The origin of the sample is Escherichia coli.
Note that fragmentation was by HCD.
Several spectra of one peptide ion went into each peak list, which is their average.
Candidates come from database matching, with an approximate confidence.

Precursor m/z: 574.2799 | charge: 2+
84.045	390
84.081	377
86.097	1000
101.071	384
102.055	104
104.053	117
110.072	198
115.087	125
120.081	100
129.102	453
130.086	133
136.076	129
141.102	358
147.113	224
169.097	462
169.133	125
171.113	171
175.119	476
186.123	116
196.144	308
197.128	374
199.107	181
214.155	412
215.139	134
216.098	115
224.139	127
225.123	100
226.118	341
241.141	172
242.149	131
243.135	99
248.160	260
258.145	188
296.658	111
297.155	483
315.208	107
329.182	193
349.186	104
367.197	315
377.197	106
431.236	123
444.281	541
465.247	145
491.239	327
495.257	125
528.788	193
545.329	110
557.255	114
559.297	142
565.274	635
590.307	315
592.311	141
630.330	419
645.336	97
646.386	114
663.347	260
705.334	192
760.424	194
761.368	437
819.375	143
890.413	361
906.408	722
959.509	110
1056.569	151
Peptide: SGLEMAQNAAR - 0.99
Modified residues: none | Theoretical neutral mass: 1146.5452 Da | Intensity explained: 30% | Species: Escherichia coli
Identified fragments:
175.119 → y1
431.236 → y4
559.297 → y5
630.330 → y6
761.368 → y7
890.413 → y8
258.145 → b3
565.274 → p-H2O^2
84.045 → immonium E-H2O
86.097 → immonium L/I
101.071 → immonium Q
102.055 → immonium E
104.053 → immonium M